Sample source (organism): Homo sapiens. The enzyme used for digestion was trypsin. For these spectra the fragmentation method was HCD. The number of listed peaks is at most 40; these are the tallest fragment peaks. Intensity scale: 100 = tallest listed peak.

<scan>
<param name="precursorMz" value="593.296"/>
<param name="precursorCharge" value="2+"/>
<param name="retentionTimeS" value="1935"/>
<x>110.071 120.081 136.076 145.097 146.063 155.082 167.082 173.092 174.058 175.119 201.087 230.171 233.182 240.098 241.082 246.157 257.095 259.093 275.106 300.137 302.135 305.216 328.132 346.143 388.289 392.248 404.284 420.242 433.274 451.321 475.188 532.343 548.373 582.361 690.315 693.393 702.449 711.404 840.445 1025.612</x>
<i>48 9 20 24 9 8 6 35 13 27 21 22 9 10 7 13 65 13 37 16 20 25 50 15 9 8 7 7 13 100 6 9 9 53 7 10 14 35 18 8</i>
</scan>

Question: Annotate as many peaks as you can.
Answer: 451.321 is y(1) +K(+304.21), 582.361 is y(2) +M, 711.404 is y(3) +E, 840.445 is y(4) +E, 174.058 is b(1) +(+42.01)-M, 275.106 is b(2) +T, 346.143 is b(3) +A, 475.188 is b(4) +E, 693.393 is y(3)-H2O, 257.095 is b(2)-H2O, 328.132 is b(3)-H2O, 146.063 is a(1), 145.097 is TA-CO internal, 155.082 is TA-H2O internal, 173.092 is TA internal, 201.087 is AE internal, 241.082 is EE-H2O internal, 259.093 is EE internal, 302.135 is TAE internal, 305.216 is tag ion

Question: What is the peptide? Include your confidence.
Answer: (+42.01)-MTAEEMK(+304.21)
Confidence: high
Other candidates: none

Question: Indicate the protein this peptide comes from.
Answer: Peptidyl-prolyl cis-trans isomerase FKBP4 (FKBP4, Q02790), residues 1 to 7.

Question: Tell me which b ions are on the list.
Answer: b1, b2, b3 and b4.

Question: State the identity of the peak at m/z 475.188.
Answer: The identity of the m/z 475.188 peak is b(4): the first 4 residues (MTAE), charge 1+.